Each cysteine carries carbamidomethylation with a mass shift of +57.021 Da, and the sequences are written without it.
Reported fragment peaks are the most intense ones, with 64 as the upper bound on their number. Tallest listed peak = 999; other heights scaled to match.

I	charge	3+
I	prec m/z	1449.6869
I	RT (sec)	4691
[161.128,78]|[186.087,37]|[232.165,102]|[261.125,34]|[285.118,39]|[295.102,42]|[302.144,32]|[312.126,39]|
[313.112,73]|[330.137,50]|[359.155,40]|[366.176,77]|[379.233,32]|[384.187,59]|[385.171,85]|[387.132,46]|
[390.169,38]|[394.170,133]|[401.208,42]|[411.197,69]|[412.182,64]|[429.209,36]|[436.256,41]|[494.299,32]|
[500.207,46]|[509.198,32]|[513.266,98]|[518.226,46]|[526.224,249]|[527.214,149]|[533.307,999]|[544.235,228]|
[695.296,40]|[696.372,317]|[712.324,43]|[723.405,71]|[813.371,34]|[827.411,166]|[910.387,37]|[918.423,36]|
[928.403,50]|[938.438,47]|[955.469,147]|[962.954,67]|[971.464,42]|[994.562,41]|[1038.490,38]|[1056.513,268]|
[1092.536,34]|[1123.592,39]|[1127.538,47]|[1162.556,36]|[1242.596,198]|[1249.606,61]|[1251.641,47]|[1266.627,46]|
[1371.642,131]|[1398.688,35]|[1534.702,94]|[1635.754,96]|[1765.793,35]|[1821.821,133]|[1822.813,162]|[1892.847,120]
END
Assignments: none made
Potential peptides: none found
Measured neutral mass: 4346.039 Da

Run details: Sample conditions: organism: Metallosphaera javensis; material: whole cells; treatment: none (host monoculture). The protein sample was treated with trypsin for digestion. Run on Orbitrap Exploris 480, fragmented with HCD.